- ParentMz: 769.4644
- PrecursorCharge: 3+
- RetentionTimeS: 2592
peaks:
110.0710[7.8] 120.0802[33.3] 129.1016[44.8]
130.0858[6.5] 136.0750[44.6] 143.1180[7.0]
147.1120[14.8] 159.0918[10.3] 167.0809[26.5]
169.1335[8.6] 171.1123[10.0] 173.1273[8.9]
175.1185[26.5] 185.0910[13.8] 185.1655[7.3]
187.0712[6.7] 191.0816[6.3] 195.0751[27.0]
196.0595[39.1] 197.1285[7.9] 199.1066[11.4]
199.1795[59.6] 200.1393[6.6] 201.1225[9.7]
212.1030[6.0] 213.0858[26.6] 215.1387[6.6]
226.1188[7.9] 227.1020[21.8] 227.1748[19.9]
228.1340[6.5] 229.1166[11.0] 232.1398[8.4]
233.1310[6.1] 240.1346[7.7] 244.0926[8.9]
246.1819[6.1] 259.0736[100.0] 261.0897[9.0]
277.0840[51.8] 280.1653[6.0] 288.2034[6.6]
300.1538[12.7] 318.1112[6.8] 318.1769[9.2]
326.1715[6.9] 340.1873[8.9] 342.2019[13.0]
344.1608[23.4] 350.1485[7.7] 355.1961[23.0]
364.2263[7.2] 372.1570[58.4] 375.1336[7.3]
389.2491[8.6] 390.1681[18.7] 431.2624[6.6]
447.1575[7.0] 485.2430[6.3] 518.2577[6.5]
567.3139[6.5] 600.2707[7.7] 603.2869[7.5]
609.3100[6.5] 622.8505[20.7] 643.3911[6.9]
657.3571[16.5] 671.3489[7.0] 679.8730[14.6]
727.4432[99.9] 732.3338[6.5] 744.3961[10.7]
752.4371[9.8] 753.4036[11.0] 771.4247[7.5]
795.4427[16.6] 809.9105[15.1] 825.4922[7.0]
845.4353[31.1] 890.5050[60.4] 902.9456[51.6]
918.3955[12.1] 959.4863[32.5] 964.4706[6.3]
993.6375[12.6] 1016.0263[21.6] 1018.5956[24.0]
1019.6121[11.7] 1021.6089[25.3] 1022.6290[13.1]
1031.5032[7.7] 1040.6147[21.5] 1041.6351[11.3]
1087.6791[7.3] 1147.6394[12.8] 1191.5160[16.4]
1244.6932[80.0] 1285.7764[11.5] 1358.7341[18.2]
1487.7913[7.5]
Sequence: LIGSAQRVPVPTGSTTILVAVVK
Chance of being right: 45%
Other possibilities: LIGSAQRVPVPTGSTTLLVAVVK [45%]
The sequence fits with Ile and with Leu.
Observed mass: 2305.371 Da
Fragment ions (top candidate): 147.1120: y1, 246.1819: y2, 173.1273: y3^2+, 1087.6791: y11, 1285.7764: y13, 643.3911: y13^2+, 1040.6147: y21^2+, 227.1748: b2, 825.4922: b8, 1021.6089: b10, 129.1016: y1-H2O, 130.0858: y1-NH3, 199.1795: a2
Likely co-fragmented peptide: EM[Oxidation]LLDAMENPEKYPQLTIR (3+, m/z 769.72): 175.1185: y1, 277.0840: b2, 288.2034: y2, 389.2491: y3, 390.1681: b3, 727.4432: y6, 890.5050: y7, 1147.6394: y9, 1244.6932: y10, 1358.7341: y11, 1487.7913: y12

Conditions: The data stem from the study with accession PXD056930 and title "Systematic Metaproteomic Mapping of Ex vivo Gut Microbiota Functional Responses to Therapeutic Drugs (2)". Recorded for this sample: organism: human gut metagenome; material: feces (ex vivo cultured gut microbiota). The protease here was trypsin. Note that the data were acquired on Orbitrap Exploris 480 with HCD fragmentation.